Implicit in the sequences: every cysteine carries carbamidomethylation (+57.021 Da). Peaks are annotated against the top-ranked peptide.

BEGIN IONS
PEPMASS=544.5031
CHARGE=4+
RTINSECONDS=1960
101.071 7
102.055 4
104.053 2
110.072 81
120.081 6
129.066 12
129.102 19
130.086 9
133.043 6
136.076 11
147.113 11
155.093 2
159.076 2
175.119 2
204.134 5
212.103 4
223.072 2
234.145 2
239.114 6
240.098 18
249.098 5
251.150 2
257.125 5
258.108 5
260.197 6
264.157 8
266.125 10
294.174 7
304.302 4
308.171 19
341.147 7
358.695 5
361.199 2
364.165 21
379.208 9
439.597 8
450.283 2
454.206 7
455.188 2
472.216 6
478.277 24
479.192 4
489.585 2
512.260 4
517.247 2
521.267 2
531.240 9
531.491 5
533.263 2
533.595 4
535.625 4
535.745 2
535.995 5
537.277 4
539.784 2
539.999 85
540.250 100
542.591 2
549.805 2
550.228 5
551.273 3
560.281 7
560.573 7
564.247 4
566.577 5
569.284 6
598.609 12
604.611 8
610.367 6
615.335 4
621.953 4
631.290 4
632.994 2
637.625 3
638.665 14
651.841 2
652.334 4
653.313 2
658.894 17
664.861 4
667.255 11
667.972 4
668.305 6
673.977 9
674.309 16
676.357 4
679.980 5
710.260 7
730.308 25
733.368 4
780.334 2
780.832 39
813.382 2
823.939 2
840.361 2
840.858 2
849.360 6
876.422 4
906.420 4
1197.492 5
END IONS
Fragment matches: 147.113 = y1; 204.134 = y2; 364.165 = y3; 479.192 = y4; 240.098 = y4²⁺; 550.228 = y5; 710.260 = y6; 730.308 = y12²⁺; 780.832 = y13²⁺; 849.360 = y14²⁺; 566.577 = y14³⁺; 679.980 = y17³⁺; 266.125 = b2; 379.208 = b3; 478.277 = b4; 615.335 = b5; 308.171 = b5²⁺; 358.695 = b6²⁺; 651.841 = b11²⁺; 733.368 = b12²⁺; 813.382 = b13²⁺; 542.591 = b13³⁺; 906.420 = b15²⁺; 604.611 = b15³⁺; 129.102 = y1-H2O; 130.086 = y1-NH3; 840.361 = y14-H2O²⁺; 249.098 = b2-NH3; 361.199 = b3-H2O; 521.267 = b9-NH3²⁺; 450.283 = a4; 539.999 = precursor-H2O⁴⁺; 540.250 = precursor-NH3⁴⁺; 159.076 = internal-TG; 239.114 = internal-HT; 101.071 = Imm-Q; 102.055 = Imm-E; 110.072 = Imm-H; 120.081 = Imm-F; 133.043 = Imm-C(cam); 136.076 = Imm-Y; 840.858 = y14-H2O²⁺ 13C
Putative peptide: HQLVHTGERPFYCADCGK, 0.99
Modified residues: only the fixed ones | Elemental formula: C93H139N29O28S2 | Cleavages seen: 13 of 17 | Species: Homo sapiens | Order not shown by the fragments: G7-F11

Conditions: Source organism: Homo sapiens. Conditions of this sample: strain: U2OS; material: cells; method: Q Exactive HF. Digestion of the proteins employed trypsin. For these spectra the fragmentation method was HCD.